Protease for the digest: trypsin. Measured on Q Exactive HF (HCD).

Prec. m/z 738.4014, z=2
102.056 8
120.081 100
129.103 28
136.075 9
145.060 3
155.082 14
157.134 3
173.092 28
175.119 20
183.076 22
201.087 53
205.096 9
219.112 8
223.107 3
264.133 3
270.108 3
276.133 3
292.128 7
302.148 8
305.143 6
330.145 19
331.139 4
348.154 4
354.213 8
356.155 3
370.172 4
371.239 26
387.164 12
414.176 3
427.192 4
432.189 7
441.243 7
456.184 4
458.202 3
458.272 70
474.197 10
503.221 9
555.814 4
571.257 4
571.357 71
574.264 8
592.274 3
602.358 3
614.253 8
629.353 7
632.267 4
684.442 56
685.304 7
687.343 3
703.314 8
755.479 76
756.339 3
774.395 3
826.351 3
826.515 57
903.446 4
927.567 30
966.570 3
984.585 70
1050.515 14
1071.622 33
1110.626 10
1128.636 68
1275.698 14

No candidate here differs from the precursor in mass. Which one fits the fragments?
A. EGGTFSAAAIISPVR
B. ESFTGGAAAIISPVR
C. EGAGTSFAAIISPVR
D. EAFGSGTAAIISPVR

Answer: D
The b and y ions that match come to 8 for A, 7 for B, 7 for C and 14 for D.

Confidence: 99%
Ion assignments: a1 at 102.056 | Imm-F at 120.081 | int GS at 145.060 | a2 at 173.092 | y1 at 175.119 | b2-H2O at 183.076 | b2 at 201.087 | int FG at 205.096 | int AF at 219.112 | int AFG at 276.133 | int FGS at 292.128 | b3-H2O at 330.145 | b3 at 348.154 | y3-NH3 at 354.213 | y3 at 371.239 | b4-H2O at 387.164 | y4-NH3 at 441.243 | y4 at 458.272 | b5-H2O at 474.197 | y12-H2O^2 at 555.814 | y5 at 571.357 | y13-H2O^2 at 629.353 | b7-H2O at 632.267 | y6 at 684.442 | y7 at 755.479 | y8 at 826.515 | y9 at 927.567 | y10-H2O at 966.570 | y10 at 984.585 | y11 at 1071.622 | y12-H2O at 1110.626 | y12 at 1128.636 | y13 at 1275.698